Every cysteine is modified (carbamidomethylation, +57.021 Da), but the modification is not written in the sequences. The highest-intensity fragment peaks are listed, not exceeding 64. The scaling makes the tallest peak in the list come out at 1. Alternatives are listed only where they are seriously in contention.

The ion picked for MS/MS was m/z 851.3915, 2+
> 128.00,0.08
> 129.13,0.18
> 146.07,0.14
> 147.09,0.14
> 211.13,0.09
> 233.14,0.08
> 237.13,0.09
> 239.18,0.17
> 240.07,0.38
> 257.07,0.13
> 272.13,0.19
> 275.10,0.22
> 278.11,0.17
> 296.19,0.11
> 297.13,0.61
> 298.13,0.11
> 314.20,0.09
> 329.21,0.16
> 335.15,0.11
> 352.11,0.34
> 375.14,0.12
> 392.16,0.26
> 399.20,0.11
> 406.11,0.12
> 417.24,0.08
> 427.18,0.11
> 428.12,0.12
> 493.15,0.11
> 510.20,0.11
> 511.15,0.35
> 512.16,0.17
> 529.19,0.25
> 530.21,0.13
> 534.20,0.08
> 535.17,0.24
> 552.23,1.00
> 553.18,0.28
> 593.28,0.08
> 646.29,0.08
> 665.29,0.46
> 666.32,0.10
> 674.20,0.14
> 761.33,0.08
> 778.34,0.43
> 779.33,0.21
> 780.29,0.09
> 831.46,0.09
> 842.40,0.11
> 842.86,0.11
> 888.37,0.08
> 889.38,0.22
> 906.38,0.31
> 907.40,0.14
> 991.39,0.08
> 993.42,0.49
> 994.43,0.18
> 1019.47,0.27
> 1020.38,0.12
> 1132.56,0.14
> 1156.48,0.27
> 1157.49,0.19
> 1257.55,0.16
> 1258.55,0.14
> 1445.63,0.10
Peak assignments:
147.09: y1
278.11: y2
392.16: y3
552.23: y4
665.29: y5
778.34: y6
906.38: y7
993.42: y8
1156.48: y9
1257.55: y10
1445.63: y12
257.07: b2
314.20: b3
129.13: y1-H2O
375.14: y3-NH3
534.20: y4-H2O
535.17: y4-NH3
761.33: y6-NH3
888.37: y7-H2O
889.38: y7-NH3
239.18: b2-H2O
240.07: b2-NH3
296.19: b3-H2O
297.13: b3-NH3
427.18: b4-H2O
428.12: b4-NH3
529.19: b5-NH3
1019.47: b9-H2O
1132.56: b10-H2O
417.24: a4
842.40: p-H2O(2+)
553.18: y4 M+1
666.32: y5 M+1
779.33: y6 M+1
907.40: y7 M+1
994.43: y8 M+1
1157.49: y9 M+1
1258.55: y10 M+1
Proposed peptide: QQGMTYSQLICNMK
Confidence in the match: confident, 99%
Could also be: none found
Modified residues: only the fixed ones
Chemical formula: C70H116N20O23S3
Monoisotopic mass: 1700.7684 Da
Share of listed intensity explained: 71%
Bonds covered: 12 of 13
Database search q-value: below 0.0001
From protein: Large ribosomal subunit protein bL20 (rplT, Q114D6)
Organism: Trichodesmium erythraeum
Neutral mass: 1700.768 Da
Order not fixed by the main ion series: none

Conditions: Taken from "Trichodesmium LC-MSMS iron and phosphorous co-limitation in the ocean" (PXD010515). The sample under study is from Trichodesmium erythraeum IMS101. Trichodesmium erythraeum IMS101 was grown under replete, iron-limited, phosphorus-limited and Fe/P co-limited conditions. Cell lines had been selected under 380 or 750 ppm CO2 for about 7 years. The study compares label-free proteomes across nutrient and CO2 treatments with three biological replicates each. Sample conditions: strain: IMS101. enzyme=trypsin. Which instrument? Orbitrap Fusion. Low-resolution MS/MS; allow 0.5 m/z on fragment masses.